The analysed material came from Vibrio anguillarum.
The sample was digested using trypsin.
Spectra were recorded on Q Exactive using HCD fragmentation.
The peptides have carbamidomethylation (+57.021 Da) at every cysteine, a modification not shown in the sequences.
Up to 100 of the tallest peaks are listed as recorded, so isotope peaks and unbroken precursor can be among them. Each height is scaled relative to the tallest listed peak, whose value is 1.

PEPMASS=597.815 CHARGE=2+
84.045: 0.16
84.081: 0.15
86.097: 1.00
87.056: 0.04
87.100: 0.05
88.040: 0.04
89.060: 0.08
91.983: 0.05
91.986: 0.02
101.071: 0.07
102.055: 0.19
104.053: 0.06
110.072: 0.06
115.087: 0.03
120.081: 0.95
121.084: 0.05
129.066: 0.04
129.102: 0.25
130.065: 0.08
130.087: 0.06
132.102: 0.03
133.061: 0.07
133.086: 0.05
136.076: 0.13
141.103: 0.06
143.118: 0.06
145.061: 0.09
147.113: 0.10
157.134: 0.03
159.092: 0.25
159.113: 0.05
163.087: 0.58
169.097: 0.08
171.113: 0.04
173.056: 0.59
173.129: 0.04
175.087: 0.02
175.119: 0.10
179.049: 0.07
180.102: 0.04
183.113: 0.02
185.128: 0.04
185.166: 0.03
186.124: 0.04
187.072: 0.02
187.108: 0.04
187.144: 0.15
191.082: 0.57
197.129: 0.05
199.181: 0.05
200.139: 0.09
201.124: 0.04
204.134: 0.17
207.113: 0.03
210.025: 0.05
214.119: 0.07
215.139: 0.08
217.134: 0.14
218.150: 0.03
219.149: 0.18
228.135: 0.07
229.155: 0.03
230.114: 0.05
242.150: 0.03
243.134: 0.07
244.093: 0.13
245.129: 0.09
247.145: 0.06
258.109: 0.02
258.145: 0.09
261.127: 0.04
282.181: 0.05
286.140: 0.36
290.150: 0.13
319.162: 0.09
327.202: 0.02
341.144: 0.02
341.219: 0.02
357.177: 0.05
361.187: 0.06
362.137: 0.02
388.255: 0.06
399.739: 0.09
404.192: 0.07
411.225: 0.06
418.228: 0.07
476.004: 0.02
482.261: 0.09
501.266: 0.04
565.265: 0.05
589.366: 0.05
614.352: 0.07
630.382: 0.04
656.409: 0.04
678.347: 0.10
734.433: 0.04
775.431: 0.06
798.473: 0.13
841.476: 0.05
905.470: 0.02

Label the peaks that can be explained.
m/z 147.113: y1
m/z 204.134: y2
m/z 319.162: y3
m/z 418.228: y4
m/z 565.265: y5
m/z 678.347: y6
m/z 905.470: y8
m/z 191.082: b1
m/z 290.150: b2
m/z 404.192: b3
m/z 129.102: y1-H2O
m/z 130.087: y1-NH3
m/z 186.124: y2-H2O
m/z 187.108: y2-NH3
m/z 501.266: y5-CH4SO
m/z 614.352: y6-CH4SO
m/z 841.476: y8-CH4SO
m/z 163.087: a1
m/z 327.202: int. VNI
m/z 341.219: int. NIL
m/z 362.137: int. M(ox)VD
m/z 84.081: imm. K-NH3
m/z 86.097: imm. L/I
m/z 87.056: imm. N
m/z 88.040: imm. D
m/z 104.053: imm. M
m/z 120.081: imm. F
m/z 87.100: imm. L/I iso1
m/z 121.084: imm. F iso1

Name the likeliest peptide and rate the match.
(carb)-FVNILM(ox)VDGK
Estimated confidence: fairly high, 90%

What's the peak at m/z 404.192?
The ion b3 accounts for m/z 404.192: the first 3 residues (FVN), charge 1+.